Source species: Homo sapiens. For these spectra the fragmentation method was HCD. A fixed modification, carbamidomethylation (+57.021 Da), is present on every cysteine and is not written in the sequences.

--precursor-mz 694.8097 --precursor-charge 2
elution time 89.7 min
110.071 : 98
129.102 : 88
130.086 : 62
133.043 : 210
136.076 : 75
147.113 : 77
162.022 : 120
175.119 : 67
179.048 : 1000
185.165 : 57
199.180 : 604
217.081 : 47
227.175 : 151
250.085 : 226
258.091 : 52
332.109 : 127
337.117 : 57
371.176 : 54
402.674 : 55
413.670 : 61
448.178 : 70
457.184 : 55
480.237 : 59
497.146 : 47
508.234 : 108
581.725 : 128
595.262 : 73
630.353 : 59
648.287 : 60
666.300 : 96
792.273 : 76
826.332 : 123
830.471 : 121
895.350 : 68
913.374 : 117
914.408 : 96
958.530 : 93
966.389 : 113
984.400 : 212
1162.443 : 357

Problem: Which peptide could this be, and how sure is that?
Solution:
#1 LLPCLHSACSAC (99%)

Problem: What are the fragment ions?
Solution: 179.05 [y1] | 250.09 [y2] | 337.12 [y3] | 497.15 [y4] | 792.27 [y7] | 1162.44 [y10] | 581.73 [y10²⁺] | 227.18 [b2] | 199.18 [a2] | 258.09 [int PC] | 371.18 [int LPC] | 508.23 [int PCLH] | 595.26 [int PCLHS] | 666.30 [int PCLHSA] | 110.07 [immonium H] | 133.04 [immonium C(cam)]

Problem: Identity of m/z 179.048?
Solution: m/z 179.048 is y1: the last residue (C), charge 1+.

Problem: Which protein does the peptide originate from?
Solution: Transcription intermediary factor 1-beta (TRIM28, Q13263), residues 80 to 91.